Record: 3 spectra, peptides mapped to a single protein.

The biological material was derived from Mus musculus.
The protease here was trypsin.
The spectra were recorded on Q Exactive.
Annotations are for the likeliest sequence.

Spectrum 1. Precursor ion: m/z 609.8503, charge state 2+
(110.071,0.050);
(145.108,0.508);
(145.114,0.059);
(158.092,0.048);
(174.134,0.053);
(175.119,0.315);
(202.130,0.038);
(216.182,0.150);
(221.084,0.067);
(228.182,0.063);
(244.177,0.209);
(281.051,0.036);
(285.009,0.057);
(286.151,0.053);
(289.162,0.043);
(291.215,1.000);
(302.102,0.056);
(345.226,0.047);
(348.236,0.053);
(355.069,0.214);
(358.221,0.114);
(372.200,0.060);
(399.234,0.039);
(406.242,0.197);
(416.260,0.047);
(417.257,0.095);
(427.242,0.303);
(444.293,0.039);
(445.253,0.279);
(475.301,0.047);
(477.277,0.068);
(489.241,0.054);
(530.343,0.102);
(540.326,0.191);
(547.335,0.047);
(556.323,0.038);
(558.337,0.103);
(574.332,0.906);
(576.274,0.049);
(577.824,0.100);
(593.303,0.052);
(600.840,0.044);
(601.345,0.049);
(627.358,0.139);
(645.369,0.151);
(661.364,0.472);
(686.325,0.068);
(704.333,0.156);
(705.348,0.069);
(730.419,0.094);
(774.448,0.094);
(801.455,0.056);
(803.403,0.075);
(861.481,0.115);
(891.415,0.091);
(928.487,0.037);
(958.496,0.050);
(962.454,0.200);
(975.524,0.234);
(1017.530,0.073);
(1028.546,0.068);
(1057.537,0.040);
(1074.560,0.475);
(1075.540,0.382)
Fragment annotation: 291.215 is y1 +K(+144.10) | 406.242 is y2 +D | 477.277 is y3 +A | 574.332 is y4 +P | 661.364 is y5 +S | 774.448 is y6 +L | 861.481 is y7 +S | 975.524 is y8 +N | 244.177 is b1 +(+144.10)-V | 358.221 is b2 +N | 445.253 is b3 +S | 558.337 is b4 +L | 645.369 is b5 +S | 928.487 is b8 +PAD | 556.323 is y4-H2O | 958.496 is y8-NH3 | 427.242 is b3-H2O | 540.326 is b4-H2O | 627.358 is b5-H2O | 216.182 is a1 | 417.257 is a3 | 530.343 is a4 | 600.840 is p-H2O 2+ | 145.108 is whole tag | 601.345 is p-H2O 2+ M+1
Sequence: (+144.10)-VNSLSPADK(+144.10)
ID confidence: almost certain, 99%
Other contenders: none

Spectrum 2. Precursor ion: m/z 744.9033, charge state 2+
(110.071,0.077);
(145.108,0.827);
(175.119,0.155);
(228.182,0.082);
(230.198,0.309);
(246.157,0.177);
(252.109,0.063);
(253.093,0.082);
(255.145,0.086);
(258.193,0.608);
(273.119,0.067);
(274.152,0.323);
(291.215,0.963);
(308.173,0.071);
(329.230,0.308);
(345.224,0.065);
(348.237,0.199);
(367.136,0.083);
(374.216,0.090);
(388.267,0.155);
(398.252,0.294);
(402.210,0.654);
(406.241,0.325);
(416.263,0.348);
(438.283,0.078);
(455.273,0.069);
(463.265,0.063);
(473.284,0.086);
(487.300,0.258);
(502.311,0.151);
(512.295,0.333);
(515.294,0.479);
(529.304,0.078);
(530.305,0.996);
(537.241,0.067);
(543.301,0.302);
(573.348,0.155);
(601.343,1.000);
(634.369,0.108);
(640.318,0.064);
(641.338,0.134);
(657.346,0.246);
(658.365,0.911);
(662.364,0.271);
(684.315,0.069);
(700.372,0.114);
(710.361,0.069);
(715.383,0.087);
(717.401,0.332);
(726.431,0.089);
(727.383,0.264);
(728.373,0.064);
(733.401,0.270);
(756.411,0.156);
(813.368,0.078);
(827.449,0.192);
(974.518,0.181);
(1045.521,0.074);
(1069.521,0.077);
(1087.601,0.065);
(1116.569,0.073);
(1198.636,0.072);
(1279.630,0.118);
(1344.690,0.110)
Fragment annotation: 291.215 is y1 +K(+144.10) | 406.241 is y2 +D | 543.301 is y3 +H | 657.346 is y4 +N | 756.411 is y5 +V | 827.449 is y6 +A | 974.518 is y7 +F | 1087.601 is y8 +L | 274.152 is b1 +(+144.10)-E | 402.210 is b2 +Q | 515.294 is b3 +L | 662.364 is b4 +F | 733.401 is b5 +A | 640.318 is y4-NH3 | 1198.636 is y9-NH3 | 715.383 is b5-H2O | 246.157 is a1 | 374.216 is a2 | 487.300 is a3 | 634.369 is a4 | 367.136 is int NHD | 110.071 is Imm-H | 145.108 is whole tag
Sequence: (+144.10)-EQLFAVNHDK(+144.10)
ID confidence: almost certain, 99%
Other contenders: none

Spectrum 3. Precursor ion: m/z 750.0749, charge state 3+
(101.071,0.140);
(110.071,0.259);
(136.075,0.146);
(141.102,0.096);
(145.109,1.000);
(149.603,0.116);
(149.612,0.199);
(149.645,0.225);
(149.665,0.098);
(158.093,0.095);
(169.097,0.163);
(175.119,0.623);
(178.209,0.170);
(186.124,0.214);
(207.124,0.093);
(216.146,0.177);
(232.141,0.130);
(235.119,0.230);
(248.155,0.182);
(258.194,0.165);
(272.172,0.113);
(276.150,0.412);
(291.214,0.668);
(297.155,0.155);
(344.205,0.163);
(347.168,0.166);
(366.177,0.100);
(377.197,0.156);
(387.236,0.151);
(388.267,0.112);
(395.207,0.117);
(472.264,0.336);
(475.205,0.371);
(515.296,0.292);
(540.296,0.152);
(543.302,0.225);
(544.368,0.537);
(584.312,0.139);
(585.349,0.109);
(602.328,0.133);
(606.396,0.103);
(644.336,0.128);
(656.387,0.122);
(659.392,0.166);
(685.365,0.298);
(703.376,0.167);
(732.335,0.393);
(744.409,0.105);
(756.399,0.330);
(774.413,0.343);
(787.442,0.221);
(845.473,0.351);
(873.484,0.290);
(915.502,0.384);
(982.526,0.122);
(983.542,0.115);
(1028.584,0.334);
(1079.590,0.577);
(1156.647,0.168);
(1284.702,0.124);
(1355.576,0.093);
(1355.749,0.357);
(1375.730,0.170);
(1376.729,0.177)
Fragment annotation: 175.119 is y1 +R | 272.172 is y2 +P | 544.368 is y3 +K(+144.10) | 659.392 is y4 +D | 845.473 is y5 +W | 982.526 is y6 +H | 1079.590 is y7 +P | 540.296 is y7 2+ | 1375.730 is y10 +PAQ | 258.194 is b1 +(+144.10)-L | 387.236 is b2 +E | 515.296 is b3 +Q | 602.328 is b4 +S | 703.376 is b5 +T | 774.413 is b6 +A | 873.484 is b7 +V | 158.093 is y1-NH3 | 584.312 is b4-H2O | 685.365 is b5-H2O | 756.399 is b6-H2O | 744.409 is p-NH3 3+ | 297.155 is int PAQ | 101.071 is Imm-Q | 110.071 is Imm-H | 145.109 is whole tag | 1376.729 is y10 M+1
Sequence: (+144.10)-LEQSTAVPAQPHWDK(+144.10)PR
ID confidence: almost certain, 99%
Other contenders: none

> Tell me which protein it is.
Presequence protease, mitochondrial (Pitrm1, Q8K411).

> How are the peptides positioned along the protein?
LEQSTAVPAQPHWDKPR (291-307), VNSLSPADK (526-534), EQLFAVNHDK (990-999).

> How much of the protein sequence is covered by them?
In residues: 36 of 1036, or 3%.